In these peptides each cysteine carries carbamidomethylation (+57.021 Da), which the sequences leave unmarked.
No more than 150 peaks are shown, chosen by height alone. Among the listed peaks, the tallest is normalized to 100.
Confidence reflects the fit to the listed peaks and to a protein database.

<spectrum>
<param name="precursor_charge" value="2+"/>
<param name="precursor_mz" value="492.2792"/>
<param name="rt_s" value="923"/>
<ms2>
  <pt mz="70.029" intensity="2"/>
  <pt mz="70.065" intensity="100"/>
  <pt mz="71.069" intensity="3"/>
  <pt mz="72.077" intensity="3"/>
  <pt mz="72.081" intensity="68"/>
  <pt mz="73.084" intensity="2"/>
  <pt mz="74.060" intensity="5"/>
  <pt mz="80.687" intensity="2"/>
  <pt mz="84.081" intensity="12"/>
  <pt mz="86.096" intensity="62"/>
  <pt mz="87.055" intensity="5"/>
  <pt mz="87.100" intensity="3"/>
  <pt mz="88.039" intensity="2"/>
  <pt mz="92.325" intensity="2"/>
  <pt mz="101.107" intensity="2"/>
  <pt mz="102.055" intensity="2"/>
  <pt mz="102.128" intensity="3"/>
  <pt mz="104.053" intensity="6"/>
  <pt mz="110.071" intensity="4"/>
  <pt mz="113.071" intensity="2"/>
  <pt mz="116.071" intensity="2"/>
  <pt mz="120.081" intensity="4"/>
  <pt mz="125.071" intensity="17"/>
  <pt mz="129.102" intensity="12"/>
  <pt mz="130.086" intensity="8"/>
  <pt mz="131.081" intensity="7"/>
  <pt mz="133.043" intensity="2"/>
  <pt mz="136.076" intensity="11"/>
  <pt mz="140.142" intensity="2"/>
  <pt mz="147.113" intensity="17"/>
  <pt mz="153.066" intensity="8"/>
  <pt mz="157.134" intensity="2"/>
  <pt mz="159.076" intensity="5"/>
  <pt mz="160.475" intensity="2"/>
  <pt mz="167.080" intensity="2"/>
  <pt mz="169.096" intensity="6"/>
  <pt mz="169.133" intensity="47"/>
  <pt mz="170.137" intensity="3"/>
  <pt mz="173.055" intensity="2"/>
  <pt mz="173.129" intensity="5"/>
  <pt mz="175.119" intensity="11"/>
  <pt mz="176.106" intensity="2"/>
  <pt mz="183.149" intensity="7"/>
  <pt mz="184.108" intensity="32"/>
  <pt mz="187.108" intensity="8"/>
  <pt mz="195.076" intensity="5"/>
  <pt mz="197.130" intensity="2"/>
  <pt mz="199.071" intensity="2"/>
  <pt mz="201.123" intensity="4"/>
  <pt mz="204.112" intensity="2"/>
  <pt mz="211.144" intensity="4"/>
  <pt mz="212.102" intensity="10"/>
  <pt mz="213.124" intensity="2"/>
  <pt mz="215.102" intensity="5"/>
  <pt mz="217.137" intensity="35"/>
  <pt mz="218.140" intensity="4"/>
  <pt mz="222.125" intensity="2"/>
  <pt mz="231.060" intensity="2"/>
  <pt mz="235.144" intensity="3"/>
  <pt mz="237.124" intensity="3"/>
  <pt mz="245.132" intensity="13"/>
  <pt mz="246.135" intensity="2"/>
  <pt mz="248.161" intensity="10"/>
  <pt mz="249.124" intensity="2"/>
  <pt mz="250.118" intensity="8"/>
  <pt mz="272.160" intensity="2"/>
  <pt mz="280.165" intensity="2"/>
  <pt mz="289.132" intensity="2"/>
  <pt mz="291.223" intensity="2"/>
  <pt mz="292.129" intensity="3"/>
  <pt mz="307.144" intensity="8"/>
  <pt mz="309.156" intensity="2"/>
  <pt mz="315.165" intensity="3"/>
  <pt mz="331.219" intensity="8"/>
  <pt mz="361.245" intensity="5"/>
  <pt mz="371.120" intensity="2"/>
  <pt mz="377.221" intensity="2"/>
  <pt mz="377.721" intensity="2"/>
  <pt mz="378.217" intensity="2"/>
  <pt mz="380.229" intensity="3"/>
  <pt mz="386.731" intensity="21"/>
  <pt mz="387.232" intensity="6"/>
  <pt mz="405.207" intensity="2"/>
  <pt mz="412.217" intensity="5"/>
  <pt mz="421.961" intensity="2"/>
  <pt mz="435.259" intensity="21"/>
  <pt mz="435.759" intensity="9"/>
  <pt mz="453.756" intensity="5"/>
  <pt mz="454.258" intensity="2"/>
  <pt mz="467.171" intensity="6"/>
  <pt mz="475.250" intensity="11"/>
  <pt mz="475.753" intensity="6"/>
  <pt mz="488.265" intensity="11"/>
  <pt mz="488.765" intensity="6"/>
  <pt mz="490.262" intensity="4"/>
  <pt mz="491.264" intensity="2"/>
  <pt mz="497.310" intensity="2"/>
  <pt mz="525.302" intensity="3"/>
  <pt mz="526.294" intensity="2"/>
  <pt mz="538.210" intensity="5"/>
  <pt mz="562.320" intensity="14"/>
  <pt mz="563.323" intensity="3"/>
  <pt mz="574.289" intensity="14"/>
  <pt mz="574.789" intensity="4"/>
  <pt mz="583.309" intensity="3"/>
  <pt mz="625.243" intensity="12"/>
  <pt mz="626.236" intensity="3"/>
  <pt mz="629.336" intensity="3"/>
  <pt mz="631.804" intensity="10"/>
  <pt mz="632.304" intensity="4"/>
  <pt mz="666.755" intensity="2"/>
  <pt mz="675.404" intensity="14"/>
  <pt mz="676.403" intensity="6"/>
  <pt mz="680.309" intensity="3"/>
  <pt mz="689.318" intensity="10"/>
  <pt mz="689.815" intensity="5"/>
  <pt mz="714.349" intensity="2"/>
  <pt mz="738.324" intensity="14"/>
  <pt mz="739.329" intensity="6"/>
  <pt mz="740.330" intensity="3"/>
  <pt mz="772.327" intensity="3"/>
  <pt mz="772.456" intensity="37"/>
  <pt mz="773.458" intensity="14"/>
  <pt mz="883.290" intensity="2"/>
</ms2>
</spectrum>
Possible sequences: {"NPPLSNLTK": "secure"}
Share of listed intensity explained: 47%
Marked peaks: 70.065 imm(P), 86.096 imm(L/I), 772.456 y7, 184.108 a2, 435.259 y8++, 386.731 y7++, 147.113 y1, 562.320 y5, 675.404 y6, 773.458 y7 13C, 129.102 y1-H2O, 84.081 imm(K-NH3), 212.102 b2, 248.161 y2, 435.759 y8++ 13C, 130.086 y1-NH3, 183.149 PL-CO internal, 387.232 y7++ 13C, 676.403 y6 13C, 87.055 a1, 195.076 b2-NH3, 74.060 imm(T), 173.129 LS-CO internal, 412.217 PLSN internal, 361.245 y3, 211.144 PL internal, 201.123 LS internal, 563.323 y5 13C, 525.302 PLSNL internal, 71.069 imm(P) 13C, 87.100 imm(L/I) 13C, 315.165 LSN internal, 292.129 b3-NH3, 378.217 y7-NH3++, 309.156 b3, 101.107 imm(K)

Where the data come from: The sample: organism: Arabidopsis thaliana; strain: Columbia; material: native 2D gel piece of submerged culture medium; genotype: wild type; medium: B5 liquid medium with 1% sucrose; extract: in-gel Lys-C/trypsin digest. Digestion protease: trypsin. Spectra were acquired by HCD fragmentation; the instrument was Q Exactive.